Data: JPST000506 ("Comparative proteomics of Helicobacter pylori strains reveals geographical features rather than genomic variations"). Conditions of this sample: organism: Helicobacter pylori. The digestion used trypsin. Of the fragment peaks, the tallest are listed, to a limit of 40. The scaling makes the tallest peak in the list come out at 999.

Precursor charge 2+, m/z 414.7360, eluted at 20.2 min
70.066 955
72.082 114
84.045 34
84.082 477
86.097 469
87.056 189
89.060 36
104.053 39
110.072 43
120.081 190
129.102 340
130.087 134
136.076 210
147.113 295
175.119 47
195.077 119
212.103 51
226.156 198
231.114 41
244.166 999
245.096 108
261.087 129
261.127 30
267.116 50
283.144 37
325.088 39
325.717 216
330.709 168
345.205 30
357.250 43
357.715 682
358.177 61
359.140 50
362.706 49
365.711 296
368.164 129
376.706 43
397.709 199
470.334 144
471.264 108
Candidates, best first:
1. NPM(+15.99)LLPK [0.99]
Mods: oxidation on M3 | Precursor mass error: -0.1 ppm | Share of listed intensity explained: 75% | Backbone bonds with an ion: 6 of 6 | Protein: Large ribosomal subunit protein uL5 (rplE, P56033) | Measured neutral mass: 827.457 Da | Order not fixed by the main ion series: none
Fragment annotation: 70.07 -> immonium P; 84.08 -> immonium K-NH3; 86.10 -> immonium L/I; 87.06 -> a1; 104.05 -> immonium M; 129.10 -> y1-H2O; 130.09 -> y1-NH3; 147.11 -> y1; 195.08 -> b2-NH3; 212.10 -> b2; 226.16 -> y2-H2O; 244.17 -> y2; 245.10 -> internal-PM(+15.99); 261.13 -> internal-M(+15.99)L; 325.72 -> y6-CH4SO 2+; 357.25 -> y3; 357.72 -> y6 2+; 358.18 -> internal-PM(+15.99)L; 359.14 -> b3; 470.33 -> y4; 471.26 -> internal-PM(+15.99)LL